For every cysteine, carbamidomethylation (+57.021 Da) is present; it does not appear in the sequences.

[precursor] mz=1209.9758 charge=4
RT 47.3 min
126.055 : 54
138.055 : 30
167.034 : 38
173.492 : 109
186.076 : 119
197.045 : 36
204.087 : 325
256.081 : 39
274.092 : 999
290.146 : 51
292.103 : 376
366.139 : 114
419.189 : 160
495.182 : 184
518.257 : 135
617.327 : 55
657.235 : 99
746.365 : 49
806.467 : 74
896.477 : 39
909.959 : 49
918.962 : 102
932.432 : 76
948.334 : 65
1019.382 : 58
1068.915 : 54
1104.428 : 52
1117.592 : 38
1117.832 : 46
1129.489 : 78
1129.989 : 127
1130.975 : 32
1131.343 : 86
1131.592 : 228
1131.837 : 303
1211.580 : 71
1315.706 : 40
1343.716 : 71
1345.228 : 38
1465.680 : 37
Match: unknown
Observed mass: 4835.874 Da

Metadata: The sample was obtained from Homo sapiens. Sample conditions: strain: SH-SY5Y; material: conditioned culture medium (secretome); genotype: wild type; medium: serum-free RPMI. The proteins underwent trypsin digestion. Fragmentation was carried out by HCD, with Orbitrap Fusion as the instrument.